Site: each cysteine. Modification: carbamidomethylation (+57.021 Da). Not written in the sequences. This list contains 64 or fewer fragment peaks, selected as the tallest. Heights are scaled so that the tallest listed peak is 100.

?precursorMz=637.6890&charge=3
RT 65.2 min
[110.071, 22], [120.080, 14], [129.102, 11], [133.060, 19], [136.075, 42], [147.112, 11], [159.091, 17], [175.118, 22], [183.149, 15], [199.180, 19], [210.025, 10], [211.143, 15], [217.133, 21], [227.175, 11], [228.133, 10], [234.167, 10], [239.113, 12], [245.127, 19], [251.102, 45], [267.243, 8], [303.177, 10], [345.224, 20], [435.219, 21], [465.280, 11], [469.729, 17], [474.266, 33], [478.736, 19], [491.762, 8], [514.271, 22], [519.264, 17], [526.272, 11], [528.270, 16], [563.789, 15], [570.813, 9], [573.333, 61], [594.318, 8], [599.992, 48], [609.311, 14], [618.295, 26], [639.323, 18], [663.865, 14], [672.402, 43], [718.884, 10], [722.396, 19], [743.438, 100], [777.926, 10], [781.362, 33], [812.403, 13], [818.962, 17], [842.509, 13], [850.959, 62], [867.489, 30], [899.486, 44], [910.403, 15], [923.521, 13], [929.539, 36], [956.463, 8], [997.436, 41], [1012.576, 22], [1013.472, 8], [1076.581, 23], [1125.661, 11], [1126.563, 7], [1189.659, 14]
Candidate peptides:
1. IPFVQHLM[+15.9949]SVAVVEAVR 99%
Calculated monoisotopic mass: 1910.0448 Da
Cleavages seen: 13 of 16
Organism: Homo sapiens
Precursor neutral mass: 1910.045 Da
Peak annotations: {"743.438": "y(7)", "850.959": "y(15)++", "573.333": "y(5)", "599.992": "y(16)+++", "899.486": "y(16)++", "672.402": "y(6)", "929.539": "y(9)", "474.266": "y(4)", "867.489": "y(16)-CH4SO++", "1076.581": "y(10)", "110.071": "Imm-H", "175.118": "y(1)", "1012.576": "y(10)-CH4SO", "217.133": "PF-CO internal", "345.224": "y(3)", "722.396": "b(6)", "245.127": "PF internal", "818.962": "y(15)-CH4SO++", "211.143": "b(2)", "183.149": "a(2)", "120.080": "Imm-F", "609.311": "PFVQH internal", "1189.659": "y(11)", "663.865": "y(12)++", "842.509": "y(8)", "526.272": "b(9)-H2O++", "1125.661": "y(11)-CH4SO", "718.884": "y(13)-H2O++", "228.133": "VQ internal", "491.762": "b(8)++"}

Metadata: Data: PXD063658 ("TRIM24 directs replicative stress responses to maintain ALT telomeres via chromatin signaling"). Source organism: Homo sapiens. Sample conditions: material: cells; extract: streptavidin pull-down of biotinylated proteins. The proteins had been digested by trypsin. Acquisition: HCD on Orbitrap Fusion Lumos.